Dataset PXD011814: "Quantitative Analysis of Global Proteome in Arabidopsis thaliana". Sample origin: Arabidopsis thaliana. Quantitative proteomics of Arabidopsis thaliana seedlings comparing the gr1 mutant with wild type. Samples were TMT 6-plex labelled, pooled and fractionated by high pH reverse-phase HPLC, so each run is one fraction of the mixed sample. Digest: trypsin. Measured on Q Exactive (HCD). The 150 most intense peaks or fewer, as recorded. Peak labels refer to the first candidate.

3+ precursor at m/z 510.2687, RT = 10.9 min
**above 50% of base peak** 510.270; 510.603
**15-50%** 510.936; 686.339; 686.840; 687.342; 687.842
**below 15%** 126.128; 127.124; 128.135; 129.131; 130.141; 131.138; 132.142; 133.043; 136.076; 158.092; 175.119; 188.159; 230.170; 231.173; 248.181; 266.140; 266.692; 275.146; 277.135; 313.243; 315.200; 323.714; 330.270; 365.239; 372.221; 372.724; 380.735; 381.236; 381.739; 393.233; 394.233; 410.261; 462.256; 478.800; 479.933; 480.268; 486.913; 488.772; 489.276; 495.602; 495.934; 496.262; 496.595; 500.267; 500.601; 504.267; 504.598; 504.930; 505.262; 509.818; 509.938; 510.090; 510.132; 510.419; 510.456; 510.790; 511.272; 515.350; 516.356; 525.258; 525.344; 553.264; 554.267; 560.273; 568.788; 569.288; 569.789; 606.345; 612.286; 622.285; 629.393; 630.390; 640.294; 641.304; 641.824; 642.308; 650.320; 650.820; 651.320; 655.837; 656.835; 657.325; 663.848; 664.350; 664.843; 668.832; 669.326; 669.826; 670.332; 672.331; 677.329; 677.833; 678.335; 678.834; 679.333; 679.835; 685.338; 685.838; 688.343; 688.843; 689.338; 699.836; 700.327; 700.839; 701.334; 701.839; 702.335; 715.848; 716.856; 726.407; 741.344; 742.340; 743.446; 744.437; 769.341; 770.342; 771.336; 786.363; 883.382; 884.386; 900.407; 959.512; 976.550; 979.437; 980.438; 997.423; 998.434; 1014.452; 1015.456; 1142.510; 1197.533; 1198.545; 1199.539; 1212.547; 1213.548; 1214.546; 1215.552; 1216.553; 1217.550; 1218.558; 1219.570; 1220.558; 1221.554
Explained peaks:
- 175.119: y1 +R
- 266.692: y2 2+ +K(+229.16)
- 323.714: y3 2+ +N
- 380.735: y4 2+ +N
- 488.772: y6 2+ +SE
- 568.788: y7 2+ +C(+57.02)
- 393.233: b1 +(+229.16)-Y
- 553.264: b2 +C(+57.02)
- 640.294: b3 +S
- 769.341: b4 +E
- 883.382: b5 +N
- 997.423: b6 +N
- 158.092: y1-NH3
- 515.350: y2-NH3
- 629.393: y3-NH3
- 315.200: y3-NH3 2+
- 372.221: y4-NH3 2+
- 959.512: y6-NH3
- 560.273: y7-NH3 2+
- 622.285: b3-H2O
- 669.326: b7-NH3 2+
- 365.239: a1
- 741.344: a4
- 504.267: parent-H2O 3+
- 504.598: parent-NH3 3+
- 510.270: parent 3+
- 133.043: imm C(cam)
- 136.076: imm Y
- 230.170: intact tag
- 126.128: reporter ion
- 127.124: reporter ion
- 128.135: reporter ion
- 129.131: reporter ion
- 130.141: reporter ion
- 131.138: reporter ion
- 132.142: reporter ion M+1
- 231.173: intact tag M+1
- 372.724: y4-NH3 2+ M+1
- 381.236: y4 2+ M+1
- 381.739: y4 2+ M+2
- 394.233: b1 M+1
- 489.276: y6 2+ M+1
- 504.930: parent-NH3 3+ M+1
- 505.262: parent-NH3 3+ M+2
- 510.603: parent 3+ M+1
- 510.936: parent 3+ M+2
- 511.272: parent 3+ M+3
- 516.356: y2-NH3 M+1
- 554.267: b2 M+1
- 569.288: y7 2+ M+1
- 569.789: y7 2+ M+2
- 669.826: b7-NH3 2+ M+1
- 670.332: b7-NH3 2+ M+2
- 770.342: b4 M+1
- 884.386: b5 M+1
- 998.434: b6 M+1
Ranked matches:
1) (+229.16)-YC(+57.02)SENNK(+229.16)R | firm, 99%
Molecular formula: C58[13C]8H107N17[15N]2O20S
Calculated mass: 1527.7870 Da
Mass error: -1.8 ppm
Explained intensity: 64%
Backbone bonds with an ion: 7 of 7
Residues the ladder does not order: none